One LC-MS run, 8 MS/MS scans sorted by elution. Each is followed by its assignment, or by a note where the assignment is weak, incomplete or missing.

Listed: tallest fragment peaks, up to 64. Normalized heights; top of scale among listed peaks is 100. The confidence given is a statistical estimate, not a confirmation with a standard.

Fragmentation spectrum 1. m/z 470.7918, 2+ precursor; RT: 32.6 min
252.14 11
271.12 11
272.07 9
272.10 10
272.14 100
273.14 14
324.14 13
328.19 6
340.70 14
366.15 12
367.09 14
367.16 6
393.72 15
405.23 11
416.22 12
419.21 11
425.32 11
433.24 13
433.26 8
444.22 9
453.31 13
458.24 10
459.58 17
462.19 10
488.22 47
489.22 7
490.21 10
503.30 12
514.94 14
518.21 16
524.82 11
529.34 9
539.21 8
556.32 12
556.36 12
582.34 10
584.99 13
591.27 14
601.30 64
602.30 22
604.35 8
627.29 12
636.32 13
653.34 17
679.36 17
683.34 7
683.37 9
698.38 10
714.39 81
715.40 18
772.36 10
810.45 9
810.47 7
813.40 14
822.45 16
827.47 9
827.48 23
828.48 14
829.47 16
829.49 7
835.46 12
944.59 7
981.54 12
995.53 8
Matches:
  ILLITDPR: 98%
Intensity explained: 40%
Observed mass: 939.569 Da
Marked peaks:
252.14 11 unassigned
271.12 11 unassigned
272.07 9 unassigned
272.10 10 unassigned
272.14 100 y2
273.14 14 unassigned
324.14 13 unassigned
328.19 6 unassigned
340.70 14 unassigned
366.15 12 unassigned
367.09 14 unassigned
367.16 6 unassigned
393.72 15 unassigned
405.23 11 unassigned
416.22 12 unassigned
419.21 11 unassigned
425.32 11 unassigned
433.24 13 unassigned
433.26 8 unassigned
444.22 9 unassigned
453.31 13 b4
458.24 10 unassigned
459.58 17 unassigned
462.19 10 unassigned
488.22 47 y4
489.22 7 y4 isotope
490.21 10 unassigned
503.30 12 unassigned
514.94 14 unassigned
518.21 16 unassigned
524.82 11 unassigned
529.34 9 unassigned
539.21 8 unassigned
556.32 12 unassigned
556.36 12 unassigned
582.34 10 unassigned
584.99 13 unassigned
591.27 14 unassigned
601.30 64 y5
602.30 22 y5 isotope
604.35 8 unassigned
627.29 12 unassigned
636.32 13 unassigned
653.34 17 unassigned
679.36 17 unassigned
683.34 7 unassigned
683.37 9 unassigned
698.38 10 unassigned
714.39 81 y6
715.40 18 y6 isotope
772.36 10 unassigned
810.45 9 y7-NH3
810.47 7 unassigned
813.40 14 unassigned
822.45 16 unassigned
827.47 9 unassigned
827.48 23 y7
828.48 14 y7 isotope
829.47 16 unassigned
829.49 7 unassigned
835.46 12 unassigned
944.59 7 unassigned
981.54 12 unassigned
995.53 8 unassigned

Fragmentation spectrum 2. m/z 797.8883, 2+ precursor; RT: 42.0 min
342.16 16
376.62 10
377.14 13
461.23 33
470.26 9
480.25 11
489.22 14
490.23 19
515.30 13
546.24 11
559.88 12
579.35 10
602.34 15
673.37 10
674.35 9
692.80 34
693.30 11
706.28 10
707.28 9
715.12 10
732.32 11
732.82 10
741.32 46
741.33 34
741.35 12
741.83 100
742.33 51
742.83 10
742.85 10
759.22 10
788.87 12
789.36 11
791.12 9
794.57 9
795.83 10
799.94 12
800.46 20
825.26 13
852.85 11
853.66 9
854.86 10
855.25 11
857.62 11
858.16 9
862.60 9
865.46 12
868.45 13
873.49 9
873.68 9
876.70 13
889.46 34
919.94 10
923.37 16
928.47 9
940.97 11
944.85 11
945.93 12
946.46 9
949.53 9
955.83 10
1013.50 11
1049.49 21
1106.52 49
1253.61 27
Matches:
  LPMFGC[+57.0215]TDASQVLR: 99%
Intensity explained: 39%
Observed mass: 1593.762 Da
Marked peaks:
342.16 16 b3
376.62 10 unassigned
377.14 13 unassigned
461.23 33 a4
470.26 9 unassigned
480.25 11 unassigned
489.22 14 b4
490.23 19 unassigned
515.30 13 y4
546.24 11 b5
559.88 12 unassigned
579.35 10 unassigned
602.34 15 y5
673.37 10 y6
674.35 9 unassigned
692.80 34 y12++
693.30 11 unassigned
706.28 10 b6
707.28 9 unassigned
715.12 10 unassigned
732.32 11 unassigned
732.82 10 unassigned
741.32 46 unassigned
741.33 34 unassigned
741.35 12 unassigned
741.83 100 y13++
742.33 51 unassigned
742.83 10 unassigned
742.85 10 unassigned
759.22 10 unassigned
788.87 12 prec-H2O++
789.36 11 unassigned
791.12 9 unassigned
794.57 9 unassigned
795.83 10 unassigned
799.94 12 unassigned
800.46 20 unassigned
825.26 13 unassigned
852.85 11 unassigned
853.66 9 unassigned
854.86 10 unassigned
855.25 11 unassigned
857.62 11 unassigned
858.16 9 unassigned
862.60 9 unassigned
865.46 12 unassigned
868.45 13 unassigned
873.49 9 unassigned
873.68 9 unassigned
876.70 13 unassigned
889.46 34 y8
919.94 10 unassigned
923.37 16 unassigned
928.47 9 unassigned
940.97 11 unassigned
944.85 11 unassigned
945.93 12 unassigned
946.46 9 unassigned
949.53 9 unassigned
955.83 10 unassigned
1013.50 11 unassigned
1049.49 21 y9
1106.52 49 y10
1253.61 27 y11

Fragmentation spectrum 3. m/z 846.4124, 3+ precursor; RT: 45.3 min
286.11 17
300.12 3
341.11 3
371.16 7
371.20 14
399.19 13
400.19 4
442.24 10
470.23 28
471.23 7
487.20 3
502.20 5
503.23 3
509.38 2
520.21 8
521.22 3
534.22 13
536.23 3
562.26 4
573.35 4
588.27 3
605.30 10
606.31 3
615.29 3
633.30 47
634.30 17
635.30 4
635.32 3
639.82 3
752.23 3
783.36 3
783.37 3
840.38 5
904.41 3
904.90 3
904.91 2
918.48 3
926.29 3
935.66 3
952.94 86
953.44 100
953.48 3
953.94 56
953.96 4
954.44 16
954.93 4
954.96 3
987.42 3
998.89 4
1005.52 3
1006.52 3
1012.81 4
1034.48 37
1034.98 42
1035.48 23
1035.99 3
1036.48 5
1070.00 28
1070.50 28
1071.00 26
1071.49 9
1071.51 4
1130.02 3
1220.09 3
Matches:
  VADIAYPGADPFEWSSEEAK[+114.0429]LK: 98%
Intensity explained: 49%
Observed mass: 2536.215 Da
Marked peaks:
286.11 17 b3
300.12 3 unassigned
341.11 3 unassigned
371.16 7 unassigned
371.20 14 a4
399.19 13 b4
400.19 4 b4 isotope
442.24 10 a5
470.23 28 b5
471.23 7 b5 isotope
487.20 3 unassigned
502.20 5 unassigned
503.23 3 unassigned
509.38 2 unassigned
520.21 8 unassigned
521.22 3 unassigned
534.22 13 unassigned
536.23 3 unassigned
562.26 4 unassigned
573.35 4 y4
588.27 3 unassigned
605.30 10 a6
606.31 3 unassigned
615.29 3 b6-H2O
633.30 47 b6
634.30 17 b6 isotope
635.30 4 unassigned
635.32 3 unassigned
639.82 3 unassigned
752.23 3 unassigned
783.36 3 unassigned
783.37 3 unassigned
840.38 5 unassigned
904.41 3 y15++
904.90 3 unassigned
904.91 2 unassigned
918.48 3 y7
926.29 3 unassigned
935.66 3 unassigned
952.94 86 unassigned
953.44 100 y16++
953.48 3 unassigned
953.94 56 unassigned
953.96 4 unassigned
954.44 16 unassigned
954.93 4 unassigned
954.96 3 unassigned
987.42 3 unassigned
998.89 4 unassigned
1005.52 3 y8
1006.52 3 unassigned
1012.81 4 unassigned
1034.48 37 unassigned
1034.98 42 y17++
1035.48 23 unassigned
1035.99 3 unassigned
1036.48 5 unassigned
1070.00 28 y18++
1070.50 28 b11
1071.00 26 unassigned
1071.49 9 unassigned
1071.51 4 unassigned
1130.02 3 unassigned
1220.09 3 unassigned

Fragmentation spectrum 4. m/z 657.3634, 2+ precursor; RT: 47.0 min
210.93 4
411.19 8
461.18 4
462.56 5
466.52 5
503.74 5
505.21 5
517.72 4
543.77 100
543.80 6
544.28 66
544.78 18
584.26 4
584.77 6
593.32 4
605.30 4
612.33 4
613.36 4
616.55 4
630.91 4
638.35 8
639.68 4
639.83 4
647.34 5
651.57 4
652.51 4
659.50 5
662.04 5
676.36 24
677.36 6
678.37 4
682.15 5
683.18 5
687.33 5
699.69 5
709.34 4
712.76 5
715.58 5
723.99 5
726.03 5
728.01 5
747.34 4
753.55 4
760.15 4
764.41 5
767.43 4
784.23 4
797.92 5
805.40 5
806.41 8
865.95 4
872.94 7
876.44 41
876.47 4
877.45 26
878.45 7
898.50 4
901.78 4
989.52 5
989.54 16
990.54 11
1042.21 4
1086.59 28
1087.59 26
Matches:
  AGVPLAEPVWFK: 90%
Intensity explained: 41%
Observed mass: 1312.712 Da
Marked peaks:
210.93 4 unassigned
411.19 8 unassigned
461.18 4 unassigned
462.56 5 unassigned
466.52 5 unassigned
503.74 5 unassigned
505.21 5 unassigned
517.72 4 unassigned
543.77 100 y9++
543.80 6 unassigned
544.28 66 unassigned
544.78 18 unassigned
584.26 4 unassigned
584.77 6 unassigned
593.32 4 y10++
605.30 4 unassigned
612.33 4 unassigned
613.36 4 unassigned
616.55 4 unassigned
630.91 4 unassigned
638.35 8 b7
639.68 4 unassigned
639.83 4 unassigned
647.34 5 unassigned
651.57 4 unassigned
652.51 4 unassigned
659.50 5 unassigned
662.04 5 unassigned
676.36 24 y5
677.36 6 y5 isotope
678.37 4 unassigned
682.15 5 unassigned
683.18 5 unassigned
687.33 5 unassigned
699.69 5 unassigned
709.34 4 unassigned
712.76 5 unassigned
715.58 5 unassigned
723.99 5 unassigned
726.03 5 unassigned
728.01 5 unassigned
747.34 4 unassigned
753.55 4 unassigned
760.15 4 unassigned
764.41 5 unassigned
767.43 4 unassigned
784.23 4 unassigned
797.92 5 unassigned
805.40 5 y6
806.41 8 a9
865.95 4 unassigned
872.94 7 unassigned
876.44 41 y7
876.47 4 unassigned
877.45 26 unassigned
878.45 7 unassigned
898.50 4 unassigned
901.78 4 unassigned
989.52 5 unassigned
989.54 16 y8
990.54 11 y8 isotope
1042.21 4 unassigned
1086.59 28 y9
1087.59 26 unassigned

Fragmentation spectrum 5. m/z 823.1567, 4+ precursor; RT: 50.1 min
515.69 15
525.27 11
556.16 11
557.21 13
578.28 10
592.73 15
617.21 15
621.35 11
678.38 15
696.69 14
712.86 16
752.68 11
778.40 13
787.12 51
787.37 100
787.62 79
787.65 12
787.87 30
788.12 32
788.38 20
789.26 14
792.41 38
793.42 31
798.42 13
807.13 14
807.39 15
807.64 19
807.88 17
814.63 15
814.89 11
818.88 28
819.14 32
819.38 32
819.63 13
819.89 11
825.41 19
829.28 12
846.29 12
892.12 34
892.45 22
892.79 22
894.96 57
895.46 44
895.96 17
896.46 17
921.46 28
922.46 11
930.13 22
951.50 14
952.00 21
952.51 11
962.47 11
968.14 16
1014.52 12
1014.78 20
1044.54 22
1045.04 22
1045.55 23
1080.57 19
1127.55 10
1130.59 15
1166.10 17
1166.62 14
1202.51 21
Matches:
  SGPM[+15.9949]NNGDGIATAWLGHAVFIDKEGNSLFVR: 99%
Intensity explained: 23%
Observed mass: 3288.598 Da
Marked peaks:
515.69 15 unassigned
525.27 11 unassigned
556.16 11 unassigned
557.21 13 unassigned
578.28 10 unassigned
592.73 15 unassigned
617.21 15 b6
621.35 11 y5
678.38 15 unassigned
696.69 14 unassigned
712.86 16 unassigned
752.68 11 unassigned
778.40 13 unassigned
787.12 51 unassigned
787.37 100 unassigned
787.62 79 unassigned
787.65 12 unassigned
787.87 30 unassigned
788.12 32 unassigned
788.38 20 unassigned
789.26 14 unassigned
792.41 38 y7
793.42 31 unassigned
798.42 13 unassigned
807.13 14 unassigned
807.39 15 unassigned
807.64 19 unassigned
807.88 17 unassigned
814.63 15 unassigned
814.89 11 unassigned
818.88 28 prec-H2O++++
819.14 32 unassigned
819.38 32 unassigned
819.63 13 unassigned
819.89 11 unassigned
825.41 19 unassigned
829.28 12 b9-NH3
846.29 12 b9
892.12 34 y25+++
892.45 22 unassigned
892.79 22 unassigned
894.96 57 y16++
895.46 44 unassigned
895.96 17 unassigned
896.46 17 unassigned
921.46 28 y8
922.46 11 y8 isotope
930.13 22 unassigned
951.50 14 unassigned
952.00 21 unassigned
952.51 11 unassigned
962.47 11 unassigned
968.14 16 unassigned
1014.52 12 unassigned
1014.78 20 unassigned
1044.54 22 y18++
1045.04 22 unassigned
1045.55 23 unassigned
1080.57 19 unassigned
1127.55 10 unassigned
1130.59 15 y20++
1166.10 17 y21++
1166.62 14 unassigned
1202.51 21 b13

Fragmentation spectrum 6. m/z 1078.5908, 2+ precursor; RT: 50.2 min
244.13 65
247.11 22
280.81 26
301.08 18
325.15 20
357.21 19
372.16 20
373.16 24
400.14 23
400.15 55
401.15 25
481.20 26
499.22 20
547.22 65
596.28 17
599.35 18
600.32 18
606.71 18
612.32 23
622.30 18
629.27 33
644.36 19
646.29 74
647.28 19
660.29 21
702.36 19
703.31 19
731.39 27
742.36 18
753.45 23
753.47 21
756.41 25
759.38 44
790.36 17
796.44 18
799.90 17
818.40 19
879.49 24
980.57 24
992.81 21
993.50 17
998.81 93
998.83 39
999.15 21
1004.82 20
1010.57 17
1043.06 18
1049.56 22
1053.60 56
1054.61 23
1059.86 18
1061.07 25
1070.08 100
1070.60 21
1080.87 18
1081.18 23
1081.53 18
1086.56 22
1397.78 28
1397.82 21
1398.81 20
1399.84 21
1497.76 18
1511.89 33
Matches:
  ADNVFVIGSSIYHPLVSLPK: 99%
Intensity explained: 37%
Observed mass: 2155.167 Da
Marked peaks:
244.13 65 y2
247.11 22 unassigned
280.81 26 unassigned
301.08 18 b3
325.15 20 unassigned
357.21 19 y3
372.16 20 a4
373.16 24 unassigned
400.14 23 unassigned
400.15 55 b4
401.15 25 unassigned
481.20 26 unassigned
499.22 20 unassigned
547.22 65 b5
596.28 17 unassigned
599.35 18 unassigned
600.32 18 unassigned
606.71 18 unassigned
612.32 23 unassigned
622.30 18 unassigned
629.27 33 b6-NH3
644.36 19 unassigned
646.29 74 b6
647.28 19 b6 isotope
660.29 21 unassigned
702.36 19 b13++
703.31 19 unassigned
731.39 27 a7
742.36 18 b7-NH3
753.45 23 y7
753.47 21 unassigned
756.41 25 unassigned
759.38 44 b7
790.36 17 unassigned
796.44 18 unassigned
799.90 17 unassigned
818.40 19 unassigned
879.49 24 unassigned
980.57 24 unassigned
992.81 21 unassigned
993.50 17 unassigned
998.81 93 unassigned
998.83 39 unassigned
999.15 21 unassigned
1004.82 20 unassigned
1010.57 17 unassigned
1043.06 18 y19++
1049.56 22 unassigned
1053.60 56 y9
1054.61 23 y9 isotope
1059.86 18 unassigned
1061.07 25 unassigned
1070.08 100 unassigned
1070.60 21 unassigned
1080.87 18 unassigned
1081.18 23 unassigned
1081.53 18 unassigned
1086.56 22 b11-NH3
1397.78 28 y13
1397.82 21 unassigned
1398.81 20 unassigned
1399.84 21 unassigned
1497.76 18 unassigned
1511.89 33 unassigned

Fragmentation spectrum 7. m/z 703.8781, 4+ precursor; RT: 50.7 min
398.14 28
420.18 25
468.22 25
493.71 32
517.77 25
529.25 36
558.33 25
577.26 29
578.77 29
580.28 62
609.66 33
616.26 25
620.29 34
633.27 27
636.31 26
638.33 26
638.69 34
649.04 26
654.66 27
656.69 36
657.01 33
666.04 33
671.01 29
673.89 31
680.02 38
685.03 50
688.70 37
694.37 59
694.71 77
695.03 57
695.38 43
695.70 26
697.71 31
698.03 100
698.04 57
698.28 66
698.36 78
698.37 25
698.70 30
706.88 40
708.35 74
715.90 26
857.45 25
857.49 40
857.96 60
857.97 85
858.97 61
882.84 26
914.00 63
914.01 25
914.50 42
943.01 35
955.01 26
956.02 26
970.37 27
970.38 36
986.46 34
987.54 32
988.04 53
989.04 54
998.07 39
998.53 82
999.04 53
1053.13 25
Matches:
  VKEVKNGRLAM[+15.9949]LGMLGLFMQGFATGK: 65%
  VKEVKNGRLAMLGM[+15.9949]LGLFMQGFATGK: 20%
The peaks do not settle the modification site.
Observed mass: 2811.483 Da
Marked peaks for the leading candidate:
398.14 28 unassigned
420.18 25 y8++
468.22 25 unassigned
493.71 32 unassigned
517.77 25 unassigned
529.25 36 unassigned
558.33 25 unassigned
577.26 29 unassigned
578.77 29 y11++
580.28 62 y6
609.66 33 unassigned
616.26 25 unassigned
620.29 34 unassigned
633.27 27 unassigned
636.31 26 unassigned
638.33 26 unassigned
638.69 34 unassigned
649.04 26 unassigned
654.66 27 unassigned
656.69 36 unassigned
657.01 33 unassigned
666.04 33 unassigned
671.01 29 unassigned
673.89 31 unassigned
680.02 38 unassigned
685.03 50 unassigned
688.70 37 unassigned
694.37 59 unassigned
694.71 77 unassigned
695.03 57 unassigned
695.38 43 unassigned
695.70 26 unassigned
697.71 31 unassigned
698.03 100 unassigned
698.04 57 unassigned
698.28 66 unassigned
698.36 78 b6
698.37 25 unassigned
698.70 30 unassigned
706.88 40 b13++
708.35 74 y7
715.90 26 unassigned
857.45 25 unassigned
857.49 40 b16++
857.96 60 unassigned
857.97 85 unassigned
858.97 61 unassigned
882.84 26 unassigned
914.00 63 b17++
914.01 25 unassigned
914.50 42 unassigned
943.01 35 unassigned
955.01 26 unassigned
956.02 26 unassigned
970.37 27 unassigned
970.38 36 unassigned
986.46 34 y9
987.54 32 unassigned
988.04 53 unassigned
989.04 54 unassigned
998.07 39 unassigned
998.53 82 unassigned
999.04 53 unassigned
1053.13 25 b19++

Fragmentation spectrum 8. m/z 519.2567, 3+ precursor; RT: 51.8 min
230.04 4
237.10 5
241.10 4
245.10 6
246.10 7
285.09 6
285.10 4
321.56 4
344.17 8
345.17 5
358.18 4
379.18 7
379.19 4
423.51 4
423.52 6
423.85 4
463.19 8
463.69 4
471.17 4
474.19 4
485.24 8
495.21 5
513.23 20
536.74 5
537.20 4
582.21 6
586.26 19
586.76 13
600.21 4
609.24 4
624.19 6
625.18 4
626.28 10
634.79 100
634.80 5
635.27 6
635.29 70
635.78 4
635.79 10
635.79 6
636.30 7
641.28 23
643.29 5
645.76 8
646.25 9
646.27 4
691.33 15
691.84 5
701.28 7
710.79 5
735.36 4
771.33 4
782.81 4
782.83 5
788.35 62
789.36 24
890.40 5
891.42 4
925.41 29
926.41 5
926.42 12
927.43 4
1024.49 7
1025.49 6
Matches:
  SSIPFVHFFDGFR: 99%
Intensity explained: 47%
Observed mass: 1554.748 Da
Marked peaks:
230.04 4 unassigned
237.10 5 unassigned
241.10 4 unassigned
245.10 6 unassigned
246.10 7 unassigned
285.09 6 unassigned
285.10 4 unassigned
321.56 4 unassigned
344.17 8 unassigned
345.17 5 unassigned
358.18 4 unassigned
379.18 7 y3
379.19 4 unassigned
423.51 4 unassigned
423.52 6 unassigned
423.85 4 unassigned
463.19 8 y7++
463.69 4 unassigned
471.17 4 unassigned
474.19 4 unassigned
485.24 8 unassigned
495.21 5 unassigned
513.23 20 unassigned
536.74 5 unassigned
537.20 4 unassigned
582.21 6 unassigned
586.26 19 y9++
586.76 13 unassigned
600.21 4 unassigned
609.24 4 unassigned
624.19 6 unassigned
625.18 4 unassigned
626.28 10 y10-NH3++ or y10-H2O++
634.79 100 y10++
634.80 5 unassigned
635.27 6 unassigned
635.29 70 unassigned
635.78 4 unassigned
635.79 10 unassigned
635.79 6 unassigned
636.30 7 unassigned
641.28 23 y5
643.29 5 unassigned
645.76 8 unassigned
646.25 9 unassigned
646.27 4 unassigned
691.33 15 b12++ or y11++
691.84 5 unassigned
701.28 7 unassigned
710.79 5 unassigned
735.36 4 unassigned
771.33 4 unassigned
782.81 4 unassigned
782.83 5 unassigned
788.35 62 y6
789.36 24 y6 isotope
890.40 5 unassigned
891.42 4 unassigned
925.41 29 y7
926.41 5 y7 isotope
926.42 12 unassigned
927.43 4 unassigned
1024.49 7 y8
1025.49 6 y8 isotope

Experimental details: The sample material stems from Euglena gracilis. Experimental condition: strain: NIES-48; material: cells; treatment: anaerobic (sealed, dark, no shaking, 2 days); medium: nitrogen-free modified Cramer-Myers medium pH 3.5; extract: K-epsilon-GG ubiquitin remnant peptide enrichment; method: timsTOF HT, 60 min gradient, DDA. enzyme=trypsin. The fragment scans are low resolution (about ±0.5 m/z).